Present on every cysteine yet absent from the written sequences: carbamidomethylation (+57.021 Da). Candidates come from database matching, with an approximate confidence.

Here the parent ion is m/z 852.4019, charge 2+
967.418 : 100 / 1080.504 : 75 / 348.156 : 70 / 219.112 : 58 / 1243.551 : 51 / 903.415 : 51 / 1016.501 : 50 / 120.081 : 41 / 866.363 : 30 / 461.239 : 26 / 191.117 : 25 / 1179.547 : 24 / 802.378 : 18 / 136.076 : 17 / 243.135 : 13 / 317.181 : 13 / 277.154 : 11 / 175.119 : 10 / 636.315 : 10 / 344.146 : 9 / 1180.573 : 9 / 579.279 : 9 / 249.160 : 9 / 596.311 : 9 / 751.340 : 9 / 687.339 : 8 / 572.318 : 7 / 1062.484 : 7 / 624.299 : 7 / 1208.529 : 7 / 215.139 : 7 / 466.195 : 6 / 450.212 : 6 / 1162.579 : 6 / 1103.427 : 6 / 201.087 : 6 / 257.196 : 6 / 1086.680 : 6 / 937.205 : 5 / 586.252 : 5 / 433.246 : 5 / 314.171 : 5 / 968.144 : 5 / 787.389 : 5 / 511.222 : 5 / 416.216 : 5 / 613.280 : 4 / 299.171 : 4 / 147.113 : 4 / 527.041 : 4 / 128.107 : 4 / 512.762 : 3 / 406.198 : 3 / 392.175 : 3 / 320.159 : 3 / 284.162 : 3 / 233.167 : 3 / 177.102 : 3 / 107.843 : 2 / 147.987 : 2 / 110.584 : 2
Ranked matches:
* FAELYLTDDSVM[Oxidation]QR 99%
Mods: oxidation on M12 | Monoisotopic mass: 1702.7872 Da | Explained intensity: 80% | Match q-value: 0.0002 | Measured neutral mass: 1702.789 Da | Order not shown by the fragments: F1-A2, S10-V11, M12-Q13
Fragment annotation:
mz,ion
175.119,y1
450.212,y3
636.315,y5
751.340,y6
866.363,y7
967.418,y8
1080.504,y9
1243.551,y10
219.112,b2
348.156,b3
461.239,b4
624.299,b5
572.318,y5-CH4SO
687.339,y6-CH4SO
903.415,y8-CH4SO
1016.501,y9-CH4SO
1062.484,y9-H2O
613.280,y10-H2O++
191.117,a2
320.159,a3
433.246,a4
596.311,a5
201.087,internal AE
215.139,internal LT
243.135,internal EL
249.160,internal LY-CO
277.154,internal LY
314.171,internal AEL
406.198,internal ELY
120.081,imm(F)
136.076,imm(Y)

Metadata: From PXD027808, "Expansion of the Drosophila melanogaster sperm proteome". Material from Drosophila melanogaster was analysed. Digested with trypsin. MS instrument: Q Exactive.